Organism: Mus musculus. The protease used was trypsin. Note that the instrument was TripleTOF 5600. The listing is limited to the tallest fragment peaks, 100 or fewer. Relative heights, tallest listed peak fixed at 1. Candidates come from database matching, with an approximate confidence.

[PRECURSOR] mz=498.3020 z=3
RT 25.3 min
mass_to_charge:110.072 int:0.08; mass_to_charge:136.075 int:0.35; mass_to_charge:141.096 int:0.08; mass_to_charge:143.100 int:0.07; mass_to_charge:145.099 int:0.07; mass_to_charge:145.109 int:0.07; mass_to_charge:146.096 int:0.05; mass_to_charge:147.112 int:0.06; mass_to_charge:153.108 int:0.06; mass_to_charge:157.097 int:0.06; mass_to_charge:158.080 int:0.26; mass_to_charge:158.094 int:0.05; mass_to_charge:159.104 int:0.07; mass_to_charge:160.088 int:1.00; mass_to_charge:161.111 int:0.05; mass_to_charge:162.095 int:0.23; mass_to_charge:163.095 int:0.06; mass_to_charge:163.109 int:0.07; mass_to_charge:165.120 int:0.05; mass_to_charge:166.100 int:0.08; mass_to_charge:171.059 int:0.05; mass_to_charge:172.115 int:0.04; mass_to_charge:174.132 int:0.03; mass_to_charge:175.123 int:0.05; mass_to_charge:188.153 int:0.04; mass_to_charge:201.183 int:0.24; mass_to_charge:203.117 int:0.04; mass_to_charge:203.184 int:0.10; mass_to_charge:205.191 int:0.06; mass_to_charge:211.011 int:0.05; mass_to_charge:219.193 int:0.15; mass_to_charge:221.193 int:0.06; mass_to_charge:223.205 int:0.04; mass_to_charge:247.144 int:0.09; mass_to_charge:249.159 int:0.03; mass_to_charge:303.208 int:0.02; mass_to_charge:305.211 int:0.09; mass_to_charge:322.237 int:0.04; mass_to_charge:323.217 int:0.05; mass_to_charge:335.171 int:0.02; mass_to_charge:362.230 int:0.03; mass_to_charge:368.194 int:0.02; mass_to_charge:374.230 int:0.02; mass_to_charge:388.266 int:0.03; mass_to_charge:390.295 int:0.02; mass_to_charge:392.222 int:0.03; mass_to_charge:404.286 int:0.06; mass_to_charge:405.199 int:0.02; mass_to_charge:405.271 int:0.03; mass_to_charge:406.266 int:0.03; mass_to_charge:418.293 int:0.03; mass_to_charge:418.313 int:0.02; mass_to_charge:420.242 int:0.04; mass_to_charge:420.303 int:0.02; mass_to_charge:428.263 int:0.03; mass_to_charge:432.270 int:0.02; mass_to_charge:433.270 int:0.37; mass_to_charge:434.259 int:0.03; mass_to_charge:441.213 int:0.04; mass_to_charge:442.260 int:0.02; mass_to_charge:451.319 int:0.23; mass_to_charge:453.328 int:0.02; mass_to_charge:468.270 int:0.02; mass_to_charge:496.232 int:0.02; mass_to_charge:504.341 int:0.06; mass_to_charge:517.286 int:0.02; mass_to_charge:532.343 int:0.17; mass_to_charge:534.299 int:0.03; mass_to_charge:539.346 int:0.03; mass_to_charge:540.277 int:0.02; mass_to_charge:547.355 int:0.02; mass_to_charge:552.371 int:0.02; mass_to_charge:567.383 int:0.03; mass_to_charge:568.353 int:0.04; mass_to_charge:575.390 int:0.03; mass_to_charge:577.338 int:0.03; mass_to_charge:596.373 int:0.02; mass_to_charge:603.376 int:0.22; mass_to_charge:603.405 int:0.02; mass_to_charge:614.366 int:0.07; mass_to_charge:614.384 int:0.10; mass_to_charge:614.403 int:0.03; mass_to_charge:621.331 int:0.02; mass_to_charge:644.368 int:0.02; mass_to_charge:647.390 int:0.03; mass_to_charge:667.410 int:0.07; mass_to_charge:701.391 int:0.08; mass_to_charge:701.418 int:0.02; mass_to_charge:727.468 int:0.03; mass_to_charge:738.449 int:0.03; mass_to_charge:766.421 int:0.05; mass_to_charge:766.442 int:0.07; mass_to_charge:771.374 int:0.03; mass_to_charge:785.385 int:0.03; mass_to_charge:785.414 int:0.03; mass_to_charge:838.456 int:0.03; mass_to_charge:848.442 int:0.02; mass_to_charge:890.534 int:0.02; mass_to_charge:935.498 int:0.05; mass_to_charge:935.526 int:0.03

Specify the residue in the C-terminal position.
That is lysine (K).

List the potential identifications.
(+304.21)-QVAYIYK(+304.21)
P(correct): 0.99

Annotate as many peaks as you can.
- 136.075: immonium Y
- 305.211: tag ion
- 405.271: a1
- 433.270: b1
- 451.319: y1
- 504.341: a2
- 532.343: b2
- 575.390: a3
- 596.373: y2-H2O
- 603.376: b3
- 614.384: y2
- 727.468: y3
- 738.449: a4
- 766.442: b4
- 890.534: y4

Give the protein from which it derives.
Adenylyl cyclase-associated protein 1 (Cap1, P40124), residues 348 to 354.